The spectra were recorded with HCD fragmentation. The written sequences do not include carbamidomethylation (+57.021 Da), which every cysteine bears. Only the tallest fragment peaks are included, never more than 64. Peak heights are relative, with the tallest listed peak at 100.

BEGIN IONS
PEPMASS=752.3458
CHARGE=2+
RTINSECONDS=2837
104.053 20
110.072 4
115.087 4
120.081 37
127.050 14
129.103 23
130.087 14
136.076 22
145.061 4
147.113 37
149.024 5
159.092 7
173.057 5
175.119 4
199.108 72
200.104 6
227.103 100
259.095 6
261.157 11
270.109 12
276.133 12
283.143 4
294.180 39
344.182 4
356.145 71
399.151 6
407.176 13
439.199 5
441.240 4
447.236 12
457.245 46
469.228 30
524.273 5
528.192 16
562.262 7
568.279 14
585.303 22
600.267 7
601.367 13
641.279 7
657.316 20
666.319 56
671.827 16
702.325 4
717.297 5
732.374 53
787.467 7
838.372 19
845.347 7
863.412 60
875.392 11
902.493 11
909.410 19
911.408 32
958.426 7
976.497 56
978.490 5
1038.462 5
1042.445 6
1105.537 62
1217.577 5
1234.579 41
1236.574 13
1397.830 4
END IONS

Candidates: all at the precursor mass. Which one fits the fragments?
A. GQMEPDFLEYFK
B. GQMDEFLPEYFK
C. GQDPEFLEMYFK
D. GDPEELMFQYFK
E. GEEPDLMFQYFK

It is D, GDPEELMFQYFK.

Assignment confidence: 99%
Annotation: 104.05 (imm. M), 120.08 (imm. F), 129.10 (y1-H2O), 130.09 (y1-NH3), 136.08 (imm. Y), 145.06 (a2), 147.11 (y1), 173.06 (b2), 199.11 (internal PE-CO), 227.10 (internal PE), 259.10 (internal EE), 270.11 (b3), 276.13 (internal FQ), 294.18 (y2), 356.15 (internal PEE), 399.15 (b4), 407.18 (internal MFQ), 439.20 (internal FQY), 457.25 (y3), 469.23 (internal PEEL), 528.19 (b5), 568.28 (y4-NH3), 585.30 (y4), 600.27 (internal PEELM), 641.28 (b6), 657.32 (y10-H2O++), 666.32 (y10++), 732.37 (y5), 863.41 (y6), 976.50 (y7), 1105.54 (y8), 1234.58 (y9)